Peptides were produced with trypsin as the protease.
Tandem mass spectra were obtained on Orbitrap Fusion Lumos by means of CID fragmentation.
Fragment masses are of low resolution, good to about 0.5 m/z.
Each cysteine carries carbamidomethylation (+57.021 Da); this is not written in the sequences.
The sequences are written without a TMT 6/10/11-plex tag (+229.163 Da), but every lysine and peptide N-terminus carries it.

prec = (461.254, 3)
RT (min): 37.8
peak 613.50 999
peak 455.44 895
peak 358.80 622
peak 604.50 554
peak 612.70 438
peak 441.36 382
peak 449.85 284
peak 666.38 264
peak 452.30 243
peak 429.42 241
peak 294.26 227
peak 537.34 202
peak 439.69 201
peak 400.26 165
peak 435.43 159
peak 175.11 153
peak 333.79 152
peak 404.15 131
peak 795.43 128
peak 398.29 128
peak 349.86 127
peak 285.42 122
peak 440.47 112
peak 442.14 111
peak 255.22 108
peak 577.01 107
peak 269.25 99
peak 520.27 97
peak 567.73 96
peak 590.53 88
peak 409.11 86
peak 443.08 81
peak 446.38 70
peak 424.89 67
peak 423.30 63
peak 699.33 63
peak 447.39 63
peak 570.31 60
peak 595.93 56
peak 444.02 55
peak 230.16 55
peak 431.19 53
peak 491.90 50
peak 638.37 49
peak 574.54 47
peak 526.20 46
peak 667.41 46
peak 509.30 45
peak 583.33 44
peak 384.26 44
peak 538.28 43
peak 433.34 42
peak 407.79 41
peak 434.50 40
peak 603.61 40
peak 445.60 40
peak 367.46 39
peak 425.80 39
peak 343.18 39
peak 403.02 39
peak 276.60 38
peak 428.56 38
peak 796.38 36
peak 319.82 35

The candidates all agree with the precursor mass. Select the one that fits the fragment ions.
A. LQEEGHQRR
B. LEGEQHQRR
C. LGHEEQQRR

C, LGHEEQQRR. A count of matched b and y ions gives 7 for A, 8 for B and 17 for C.

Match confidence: confident, 99%
Fragment annotation: 175.11 y1, 230.16 y3^2+, 269.25 b3^2+, 294.26 y4^2+, 333.79 b4^2+, 343.18 b1, 349.86 y5-H2O^2+, 358.80 y5^2+, 398.29 b5^2+, 400.26 b2, 423.30 y6^2+, 441.36 y3-H2O, 455.44 p-H2O^3+, 491.90 y7^2+, 509.30 a3, 520.27 y8^2+, 537.34 b3, 538.28 b3 13C, 570.31 y4-NH3, 604.50 b8^2+, 666.38 b4, 667.41 b4 13C, 699.33 y5-NH3, 795.43 b5, 796.38 b5 13C